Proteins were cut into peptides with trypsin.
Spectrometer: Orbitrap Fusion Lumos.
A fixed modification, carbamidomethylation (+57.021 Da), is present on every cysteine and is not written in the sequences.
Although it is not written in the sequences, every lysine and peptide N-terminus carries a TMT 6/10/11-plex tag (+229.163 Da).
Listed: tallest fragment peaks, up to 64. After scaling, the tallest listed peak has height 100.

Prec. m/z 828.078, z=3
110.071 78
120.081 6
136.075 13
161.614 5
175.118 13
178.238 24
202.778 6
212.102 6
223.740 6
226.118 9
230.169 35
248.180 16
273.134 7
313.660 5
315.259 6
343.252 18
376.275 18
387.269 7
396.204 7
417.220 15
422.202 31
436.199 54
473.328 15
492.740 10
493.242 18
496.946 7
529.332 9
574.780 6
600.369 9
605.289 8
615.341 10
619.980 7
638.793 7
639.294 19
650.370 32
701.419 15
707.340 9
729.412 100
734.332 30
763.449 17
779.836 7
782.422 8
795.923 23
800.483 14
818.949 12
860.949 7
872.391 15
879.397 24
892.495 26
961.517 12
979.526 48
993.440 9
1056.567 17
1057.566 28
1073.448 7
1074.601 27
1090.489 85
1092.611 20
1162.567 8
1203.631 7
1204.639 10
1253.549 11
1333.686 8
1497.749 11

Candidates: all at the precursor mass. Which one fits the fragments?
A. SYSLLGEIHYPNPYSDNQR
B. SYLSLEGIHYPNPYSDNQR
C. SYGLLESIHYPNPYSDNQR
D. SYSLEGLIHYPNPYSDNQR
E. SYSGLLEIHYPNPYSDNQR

SYGLLESIHYPNPYSDNQR, choice C.

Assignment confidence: 99%
Peaks accounted for:
imm H	110.071
imm Y	136.075
y1	175.118
cleaved tag	230.169
y3	417.220
b9++	615.341
b4	650.370
b5	763.449
y7	879.397
b6	892.495
b7-H2O	961.517
b7	979.526
y8	993.440
b8-H2O	1074.601
y9	1090.489
b8	1092.611
y10	1253.549